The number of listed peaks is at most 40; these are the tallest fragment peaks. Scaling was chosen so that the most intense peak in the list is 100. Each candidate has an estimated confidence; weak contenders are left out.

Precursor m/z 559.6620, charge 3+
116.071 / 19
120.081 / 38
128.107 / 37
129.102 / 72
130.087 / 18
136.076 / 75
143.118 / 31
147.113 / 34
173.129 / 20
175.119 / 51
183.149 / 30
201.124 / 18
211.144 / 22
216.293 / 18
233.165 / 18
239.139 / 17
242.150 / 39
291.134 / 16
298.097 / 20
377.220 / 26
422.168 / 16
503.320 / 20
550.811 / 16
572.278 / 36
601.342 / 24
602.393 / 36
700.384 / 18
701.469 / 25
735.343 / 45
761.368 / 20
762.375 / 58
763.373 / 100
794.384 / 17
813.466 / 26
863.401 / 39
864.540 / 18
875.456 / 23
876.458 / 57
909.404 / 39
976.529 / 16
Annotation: y1 (147.113) | y4 (503.320) | y5 (602.393) | y6 (701.469) | y7 (864.540) | b6 (700.384) | b7 (813.466) | b8 (976.529) | y1-H2O (129.102) | y1-NH3 (130.087) | immonium Y (136.076)
Proposed sequence: KYHISALYVVDLKK (confidence 90%)
Modifications: none; Cleavages seen: 6 of 13; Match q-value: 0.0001; Observed mass: 1675.964 Da; Residues whose order the peaks leave open: K1-A6, D11-K13

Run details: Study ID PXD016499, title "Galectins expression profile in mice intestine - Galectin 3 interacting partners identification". Sample source (organism): Mus musculus. Sample conditions: strain: C57BL/6; material: jejunum enterocytes. Digestion: trypsin. Fragmentation by HCD.